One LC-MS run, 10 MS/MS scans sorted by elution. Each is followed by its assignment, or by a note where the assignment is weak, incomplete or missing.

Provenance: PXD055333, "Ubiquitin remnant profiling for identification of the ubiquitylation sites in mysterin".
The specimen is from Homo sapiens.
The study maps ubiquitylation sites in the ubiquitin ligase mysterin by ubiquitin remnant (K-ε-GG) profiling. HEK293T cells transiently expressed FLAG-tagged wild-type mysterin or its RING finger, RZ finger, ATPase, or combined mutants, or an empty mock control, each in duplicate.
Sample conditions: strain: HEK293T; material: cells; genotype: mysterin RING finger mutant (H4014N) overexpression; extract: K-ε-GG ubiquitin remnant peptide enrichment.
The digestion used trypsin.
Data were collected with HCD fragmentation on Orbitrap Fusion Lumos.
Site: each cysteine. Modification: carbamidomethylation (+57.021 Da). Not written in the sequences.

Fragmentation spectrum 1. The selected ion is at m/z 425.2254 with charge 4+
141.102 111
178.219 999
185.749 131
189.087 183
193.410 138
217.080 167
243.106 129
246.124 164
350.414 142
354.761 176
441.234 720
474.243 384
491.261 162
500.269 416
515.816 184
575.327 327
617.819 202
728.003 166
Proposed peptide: RRPEQVDTK[+114.0429]NQGR - weak, 60%
Labelled peaks: b7++ (441.234), y4+ (474.243)

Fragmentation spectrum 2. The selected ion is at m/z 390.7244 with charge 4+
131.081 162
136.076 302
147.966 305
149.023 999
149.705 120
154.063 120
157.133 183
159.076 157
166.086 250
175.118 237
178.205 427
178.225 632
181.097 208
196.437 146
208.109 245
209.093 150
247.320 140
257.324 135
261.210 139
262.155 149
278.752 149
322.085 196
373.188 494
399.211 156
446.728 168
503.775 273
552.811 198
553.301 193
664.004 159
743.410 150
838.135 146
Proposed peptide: LSAAIVLK[+114.0429]NHHSR - strong, 90%
Intensity explained: 12%
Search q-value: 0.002
Protein: Nuclear pore complex protein Nup133 (NUP133, Q8WUM0)
Position in protein: 647-659
Taxon: Homo sapiens
Labelled peaks: y1+ (175.118), y2+ (262.155), y3+ (399.211), y6++ (446.728), y8++ (552.811)

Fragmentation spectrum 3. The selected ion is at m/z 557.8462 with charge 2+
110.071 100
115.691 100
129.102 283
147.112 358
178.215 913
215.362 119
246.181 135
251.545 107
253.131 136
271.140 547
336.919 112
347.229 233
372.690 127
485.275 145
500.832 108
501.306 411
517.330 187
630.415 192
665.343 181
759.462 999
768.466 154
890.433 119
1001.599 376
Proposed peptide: IK[+114.0429]EIAVTVK - very strong, 99%
Intensity explained: 57%
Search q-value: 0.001
Protein: T-complex protein 1 subunit eta (CCT7, Q99832)
Position in protein: 136-144
Taxon: Homo sapiens
Labelled peaks: y1-H2O+ (129.102), y1+ (147.112), y2+ (246.181), y3+ (347.229), b3+ (485.275), y8++ (501.306), y5+ (517.330), y6+ (630.415), y7+ (759.462), b6+ (768.466), y8+ (1001.599)

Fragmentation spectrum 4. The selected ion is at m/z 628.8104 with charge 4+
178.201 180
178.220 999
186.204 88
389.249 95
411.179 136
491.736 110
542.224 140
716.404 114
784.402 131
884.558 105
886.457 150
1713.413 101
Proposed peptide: HCIMQANAEYHQSILAK[+114.0429]QQK - weak, 55%
Labelled peaks: b3+ (411.179), b4+ (542.224), y5+ (716.404), y14++ (886.457)

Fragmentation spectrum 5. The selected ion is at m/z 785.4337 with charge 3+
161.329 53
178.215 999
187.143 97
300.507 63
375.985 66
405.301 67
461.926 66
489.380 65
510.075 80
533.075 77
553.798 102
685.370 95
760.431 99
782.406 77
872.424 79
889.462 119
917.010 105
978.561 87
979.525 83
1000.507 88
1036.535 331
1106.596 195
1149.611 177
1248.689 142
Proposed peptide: TLVAHYPPVQVLFEK[+114.0429]GNLSK - strong, 90%
Intensity explained: 45%
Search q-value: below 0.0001
Protein: DNA mismatch repair protein Msh6 (MSH6, P52701)
Position in protein: 584-603
Taxon: Homo sapiens
Labelled peaks: a2+ (187.143), b10++ (553.798), b6+ (685.370), y6+ (760.431), b7+ (782.406), y7+ (889.462), y15++ (917.010), y8+ (1036.535), b10+ (1106.596), y9+ (1149.611), y10+ (1248.689)

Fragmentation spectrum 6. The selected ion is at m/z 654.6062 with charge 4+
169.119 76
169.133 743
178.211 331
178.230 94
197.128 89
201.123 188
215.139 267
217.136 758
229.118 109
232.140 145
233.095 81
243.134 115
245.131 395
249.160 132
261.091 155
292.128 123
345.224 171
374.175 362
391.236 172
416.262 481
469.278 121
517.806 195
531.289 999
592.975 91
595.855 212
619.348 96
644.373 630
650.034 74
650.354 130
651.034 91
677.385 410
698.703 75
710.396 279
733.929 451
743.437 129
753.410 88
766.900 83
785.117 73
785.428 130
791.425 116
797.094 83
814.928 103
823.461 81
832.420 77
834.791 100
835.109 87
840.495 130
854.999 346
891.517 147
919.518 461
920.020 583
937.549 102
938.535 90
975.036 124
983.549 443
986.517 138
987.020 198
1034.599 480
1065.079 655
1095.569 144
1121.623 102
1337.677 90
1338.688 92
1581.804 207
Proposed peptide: LMEIYQEK[+114.0429]LYRPPPVLDALGR - very strong, 99%
Intensity explained: 81%
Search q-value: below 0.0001
Protein: Stalled ribosome sensor GCN1 (GCN1, Q92616)
Position in protein: 1201-1221
Taxon: Homo sapiens
Labelled peaks: internal PV-CO (169.133), internal PV (197.128), internal LD-CO (201.123), internal EI-CO (215.139), a2+ (217.136), internal LD (229.118), y2+ (232.140), internal ME-CO (233.095), internal EI (243.134), b2+ (245.131), internal ME (261.091), internal YQ (292.128), y3+ (345.224), b3+ (374.175), internal PPPV (391.236), y4+ (416.262), y9++ (469.278), y10++ (517.806), y5+ (531.289), y11++ (595.855), internal PPPVLD (619.348), y6+ (644.373), precursor-NH3++++ (650.354), y12++ (677.385), y13++ (733.929), y7+ (743.437), y8-NH3+ (823.461), y8+ (840.495), y14++ (854.999), y15++ (919.518), y15++ isotope (920.020), y9+ (937.549), y16-NH3++ (975.036), y16++ (983.549), b15++ (986.517), b15++ isotope (987.020), y10+ (1034.599), y17++ (1065.079), y18++ (1121.623), b11+ (1581.804)

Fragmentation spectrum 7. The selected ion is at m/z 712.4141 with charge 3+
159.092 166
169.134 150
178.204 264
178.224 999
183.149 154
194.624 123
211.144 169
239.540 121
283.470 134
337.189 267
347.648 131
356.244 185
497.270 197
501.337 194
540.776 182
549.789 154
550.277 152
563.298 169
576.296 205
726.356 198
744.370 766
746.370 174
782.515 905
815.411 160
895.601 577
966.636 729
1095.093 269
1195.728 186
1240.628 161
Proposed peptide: AK[+114.0429]EMGLPVGTAAIAPIIAAVK - strong, 90%
Intensity explained: 60%
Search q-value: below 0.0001
Protein: Zinc phosphodiesterase ELAC protein 2 (ELAC2, Q9BQ52)
Position in protein: 259-279
Taxon: Homo sapiens
Labelled peaks: internal LP-CO (183.149), internal LP (211.144), y7++ (356.244), internal PVGTAA (497.270), y5+ (501.337), b10-H2O++ (540.776), b10++ (549.789), b11-H2O++ (576.296), b6-H2O+ (726.356), b6+ (744.370), y8+ (782.515), y9+ (895.601), y10+ (966.636), y13+ (1195.728), b12+ (1240.628)

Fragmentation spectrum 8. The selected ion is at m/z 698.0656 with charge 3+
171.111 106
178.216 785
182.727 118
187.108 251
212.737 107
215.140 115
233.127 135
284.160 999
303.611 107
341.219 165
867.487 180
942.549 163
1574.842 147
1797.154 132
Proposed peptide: QVLLGDQIPK[+114.0429]FAVATLPPA - weak, 60%
Labelled peaks: internal LG (171.111), y2+ (187.108), internal TL (215.140), y3+ (284.160), b3+ (341.219), b8+ (867.487)

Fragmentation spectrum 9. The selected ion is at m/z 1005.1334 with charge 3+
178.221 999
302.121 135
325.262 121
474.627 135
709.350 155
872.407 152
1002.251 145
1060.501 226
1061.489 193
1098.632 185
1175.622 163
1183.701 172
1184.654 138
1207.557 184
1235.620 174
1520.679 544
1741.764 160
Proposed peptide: MSTPIEVLCK[+114.0429]GYPSEFSTYLNFCR - weak, 60%
Labelled peaks: b3-H2O+ (302.121), y5+ (709.350), y6+ (872.407), y8+ (1060.501), y9+ (1207.557), y12+ (1520.679)

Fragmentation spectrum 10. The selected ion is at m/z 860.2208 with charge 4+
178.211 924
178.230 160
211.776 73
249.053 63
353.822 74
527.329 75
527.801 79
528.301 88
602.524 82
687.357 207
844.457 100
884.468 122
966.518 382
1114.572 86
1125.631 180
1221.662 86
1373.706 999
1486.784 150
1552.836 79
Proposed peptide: AK[+114.0429]ELAVSALGAIATAAQASLLPYFPAIMEHLR - weak, 60%
Labelled peaks: b10++ (527.801), b10++ isotope (528.301), y11++ (687.357), y8+ (966.518), b11+ (1125.631), y11+ (1373.706), y12+ (1486.784)